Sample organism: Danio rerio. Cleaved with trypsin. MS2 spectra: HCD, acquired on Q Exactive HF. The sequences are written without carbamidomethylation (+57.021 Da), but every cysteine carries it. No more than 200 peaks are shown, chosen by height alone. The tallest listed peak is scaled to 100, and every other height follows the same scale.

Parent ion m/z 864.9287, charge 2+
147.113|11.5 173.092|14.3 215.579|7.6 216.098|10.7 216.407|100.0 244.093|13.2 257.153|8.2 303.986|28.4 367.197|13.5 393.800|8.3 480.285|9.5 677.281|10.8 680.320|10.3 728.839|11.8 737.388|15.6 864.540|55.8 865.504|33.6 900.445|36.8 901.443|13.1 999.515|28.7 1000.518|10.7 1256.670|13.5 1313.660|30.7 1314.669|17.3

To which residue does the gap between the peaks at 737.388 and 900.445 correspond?
Observed 163.057, residue mass 163.063, matched to tyrosine (Y).

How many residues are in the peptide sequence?
Residue count: 16.

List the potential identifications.
TANEGGSLVYEQLGYK [confident]

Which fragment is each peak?
  900.445 y7+
  1313.660 y12+
  999.515 y8+
  1314.669 y12+ iso1
  737.388 y6+
  173.092 b2+
  1256.670 y11+
  367.197 y3+
  244.093 internal-NE
  901.443 y7+ iso1
  147.113 y1+
  1000.518 y8+ iso1
  216.098 internal-NE-CO
  480.285 y4+

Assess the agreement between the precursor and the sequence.
By calculation the m/z is 864.9256, which means an error of +3.6 ppm.

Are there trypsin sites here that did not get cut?
The peptide contains none.